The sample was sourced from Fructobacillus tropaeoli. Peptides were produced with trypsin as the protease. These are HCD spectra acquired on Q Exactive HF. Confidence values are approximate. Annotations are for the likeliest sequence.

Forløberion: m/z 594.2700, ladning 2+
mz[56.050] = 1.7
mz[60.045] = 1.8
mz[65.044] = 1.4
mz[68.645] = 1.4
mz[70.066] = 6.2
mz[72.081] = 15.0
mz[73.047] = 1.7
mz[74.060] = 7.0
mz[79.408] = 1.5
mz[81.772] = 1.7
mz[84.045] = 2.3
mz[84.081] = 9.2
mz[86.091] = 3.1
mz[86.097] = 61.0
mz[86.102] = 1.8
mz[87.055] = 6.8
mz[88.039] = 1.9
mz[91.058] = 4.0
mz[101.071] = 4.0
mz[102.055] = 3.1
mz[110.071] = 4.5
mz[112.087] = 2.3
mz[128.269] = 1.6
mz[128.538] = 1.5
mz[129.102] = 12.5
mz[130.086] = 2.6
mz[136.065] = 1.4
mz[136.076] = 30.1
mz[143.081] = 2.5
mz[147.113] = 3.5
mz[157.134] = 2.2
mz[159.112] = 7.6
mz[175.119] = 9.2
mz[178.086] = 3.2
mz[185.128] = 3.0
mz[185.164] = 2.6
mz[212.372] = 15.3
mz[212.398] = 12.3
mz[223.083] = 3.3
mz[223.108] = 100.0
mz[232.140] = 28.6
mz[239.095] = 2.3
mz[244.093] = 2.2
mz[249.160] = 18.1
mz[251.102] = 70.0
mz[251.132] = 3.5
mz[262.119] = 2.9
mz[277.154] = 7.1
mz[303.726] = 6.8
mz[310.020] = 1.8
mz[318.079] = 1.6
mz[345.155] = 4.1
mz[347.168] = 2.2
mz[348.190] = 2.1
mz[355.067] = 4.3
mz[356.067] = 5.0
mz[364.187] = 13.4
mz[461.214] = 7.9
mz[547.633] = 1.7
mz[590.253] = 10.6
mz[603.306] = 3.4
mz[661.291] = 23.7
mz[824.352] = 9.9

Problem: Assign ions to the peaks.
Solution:
60.045  a1
84.045  imm E-H2O
86.097  imm L/I
87.055  imm N
88.039  imm D
102.055  imm E
112.087  imm R-NH3
136.076  imm Y
175.119  y1
223.108  a2
232.140  y2
244.093  internal-EN
249.160  internal-YL-CO
251.102  b2
277.154  internal-YL
347.168  y3
348.190  internal-LYA
364.187  b3
461.214  y4
590.253  y5
661.291  y6
824.352  y7

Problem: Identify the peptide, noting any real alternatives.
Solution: SYLYAENDGR
ID confidence: 0.99

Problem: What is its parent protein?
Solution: Elongation factor P (efp, A0A3F3H0B9), residues 72 to 81.